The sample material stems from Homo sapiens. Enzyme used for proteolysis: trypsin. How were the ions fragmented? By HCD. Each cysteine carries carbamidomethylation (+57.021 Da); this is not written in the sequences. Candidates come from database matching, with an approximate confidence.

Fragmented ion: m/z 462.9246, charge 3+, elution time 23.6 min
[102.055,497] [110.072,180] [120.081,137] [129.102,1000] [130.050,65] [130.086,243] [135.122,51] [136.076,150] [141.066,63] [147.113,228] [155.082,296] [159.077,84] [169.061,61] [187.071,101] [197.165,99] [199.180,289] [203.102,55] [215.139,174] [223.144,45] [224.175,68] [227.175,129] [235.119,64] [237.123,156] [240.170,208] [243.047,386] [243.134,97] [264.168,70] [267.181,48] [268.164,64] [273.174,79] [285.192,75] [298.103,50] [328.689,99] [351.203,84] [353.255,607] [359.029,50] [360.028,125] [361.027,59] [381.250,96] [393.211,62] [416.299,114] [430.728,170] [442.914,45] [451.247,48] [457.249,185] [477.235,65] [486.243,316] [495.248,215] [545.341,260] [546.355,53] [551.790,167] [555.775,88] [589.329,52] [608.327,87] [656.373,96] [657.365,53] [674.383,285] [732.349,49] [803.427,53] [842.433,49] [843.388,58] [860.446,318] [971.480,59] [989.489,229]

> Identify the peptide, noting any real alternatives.
(+43.01)-KLLEGEEERLK 99%

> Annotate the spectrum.
129.10 = y1-H2O, 102.06 = E immonium, 860.45 = y7, 486.24 = b8++, 199.18 = internal-LL-CO, 674.38 = y5, 545.34 = y4, 130.09 = y1-NH3, 989.49 = y8, 147.11 = y1, 495.25 = y8++, 457.25 = prec-NH3+++, 215.14 = internal-LE-CO, 430.73 = y7++, 551.79 = y9++, 227.18 = internal-LL, 416.30 = y3, 187.07 = internal-EG, 328.69 = y5-H2O++, 243.13 = internal-LE, 381.25 = b3-NH3, 656.37 = y5-H2O, 555.78 = b9-NH3++, 608.33 = y10++, 159.08 = internal-EG-CO, 273.17 = y4++, 285.19 = b2, 477.24 = b8-H2O++, 268.16 = b2-NH3, 393.21 = y6-H2O++, 169.06 = internal-EG-H2O, 803.43 = y6, 842.43 = b7, 267.18 = b2-H2O